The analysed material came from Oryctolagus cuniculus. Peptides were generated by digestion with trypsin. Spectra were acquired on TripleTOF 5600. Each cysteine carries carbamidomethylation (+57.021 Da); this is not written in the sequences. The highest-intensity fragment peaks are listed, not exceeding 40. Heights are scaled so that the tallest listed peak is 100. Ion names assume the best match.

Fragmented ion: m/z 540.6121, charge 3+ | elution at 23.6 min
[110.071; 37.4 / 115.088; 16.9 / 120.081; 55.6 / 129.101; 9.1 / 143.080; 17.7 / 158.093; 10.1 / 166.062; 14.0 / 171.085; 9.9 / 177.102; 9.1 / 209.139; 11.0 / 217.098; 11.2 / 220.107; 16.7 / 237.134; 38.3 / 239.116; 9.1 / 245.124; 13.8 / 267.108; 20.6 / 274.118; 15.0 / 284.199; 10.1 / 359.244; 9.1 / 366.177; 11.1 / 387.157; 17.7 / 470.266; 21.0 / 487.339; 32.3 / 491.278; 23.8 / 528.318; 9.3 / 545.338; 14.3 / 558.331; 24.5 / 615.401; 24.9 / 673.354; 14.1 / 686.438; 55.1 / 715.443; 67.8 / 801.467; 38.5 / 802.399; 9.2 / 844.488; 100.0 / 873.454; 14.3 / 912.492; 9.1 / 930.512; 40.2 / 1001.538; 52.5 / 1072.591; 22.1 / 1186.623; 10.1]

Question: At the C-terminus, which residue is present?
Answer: Lysine, K.

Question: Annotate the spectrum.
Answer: {"y4": 487.339, "y5": 615.401, "y6": 686.438, "y7": 801.467, "y8": 930.512, "y9": 1001.538, "y10": 1072.591, "y11": 1186.623, "b2": 143.080, "y8-H2O": 912.492, "a2": 115.088, "int. AAED": 387.157, "imm. F": 120.081}

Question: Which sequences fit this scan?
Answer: AASGFNAAEDAQALRK
Posterior probability: 99%

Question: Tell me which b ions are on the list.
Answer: b2.